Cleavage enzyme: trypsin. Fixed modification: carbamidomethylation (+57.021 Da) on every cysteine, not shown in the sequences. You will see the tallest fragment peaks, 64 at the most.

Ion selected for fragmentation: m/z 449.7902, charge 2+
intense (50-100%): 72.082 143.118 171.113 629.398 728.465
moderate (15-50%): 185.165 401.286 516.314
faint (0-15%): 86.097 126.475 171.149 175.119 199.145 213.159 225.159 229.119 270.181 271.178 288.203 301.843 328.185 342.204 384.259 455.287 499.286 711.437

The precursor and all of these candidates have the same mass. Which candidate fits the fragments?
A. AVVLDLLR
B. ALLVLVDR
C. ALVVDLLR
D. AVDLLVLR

Option A: AVVLDLLR. The b and y ions that match come to 8 for A, 1 for B, 4 for C and 4 for D.

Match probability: 0.99
Marked peaks:
72.082	imm V
86.097	imm L/I
143.118	a2+
171.113	b2+
171.149	internal-VV-CO
175.119	y1+
185.165	internal-VL-CO
199.145	internal-VV
213.159	internal-VL
229.119	internal-LD
270.181	b3+
271.178	y2-NH3+
288.203	y2+
328.185	internal-VLD
342.204	internal-LDL
384.259	y3-NH3+
401.286	y3+
455.287	internal-LDLL
499.286	y4-NH3+
516.314	y4+
629.398	y5+
711.437	y6-NH3+
728.465	y6+